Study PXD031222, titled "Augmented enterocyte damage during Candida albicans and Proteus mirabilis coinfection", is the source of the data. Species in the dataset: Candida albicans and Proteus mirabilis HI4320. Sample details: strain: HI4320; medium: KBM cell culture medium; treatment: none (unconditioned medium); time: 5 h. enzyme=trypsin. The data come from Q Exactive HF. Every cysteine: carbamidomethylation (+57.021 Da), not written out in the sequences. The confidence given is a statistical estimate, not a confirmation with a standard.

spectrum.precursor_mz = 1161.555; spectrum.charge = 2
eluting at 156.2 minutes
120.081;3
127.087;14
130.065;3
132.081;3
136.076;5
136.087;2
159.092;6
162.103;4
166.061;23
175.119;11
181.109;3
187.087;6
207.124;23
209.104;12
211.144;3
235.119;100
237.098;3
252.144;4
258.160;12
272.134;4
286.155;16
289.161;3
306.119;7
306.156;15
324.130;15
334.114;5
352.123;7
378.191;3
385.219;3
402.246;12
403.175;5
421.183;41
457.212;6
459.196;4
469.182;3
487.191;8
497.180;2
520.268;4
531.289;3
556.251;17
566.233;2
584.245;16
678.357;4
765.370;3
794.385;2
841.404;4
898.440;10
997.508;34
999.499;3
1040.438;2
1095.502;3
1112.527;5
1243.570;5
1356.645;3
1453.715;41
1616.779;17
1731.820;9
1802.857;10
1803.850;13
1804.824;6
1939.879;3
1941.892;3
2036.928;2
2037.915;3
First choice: VWPHADYPLMDVGYFELNR (confident)
Modified residues: none | Chemical formula: C109H152N26O29S | Calculated mass: 2321.0939 Da | Bond coverage: 16 of 18 | Neutral mass: 2321.095 Da
Marked peaks: 120.08: imm F, 136.08: imm Y, 159.09: imm W, 175.12: y1+, 258.16: a2+, 272.13: y2-NH3+, 286.16: b2+, 289.16: y2+, 306.16: int(PHA), 324.13: int(HAD), 385.22: y3-NH3+, 402.25: y3+, 421.18: int(PHAD), 457.21: int(PLMD), 487.19: int(HADY), 520.27: b4+, 531.29: y4+, 584.25: int(PHADY), 678.36: y5+, 898.44: y7+, 997.51: y8+, 1095.50: y9-NH3+, 1112.53: y9+, 1243.57: y10+, 1356.65: y11+, 1453.72: y12+, 1616.78: y13+, 1731.82: y14+, 1802.86: y15+, 1803.85: y15+ M+1, 1939.88: y16+, 2036.93: y17+, 2037.92: y17+ M+1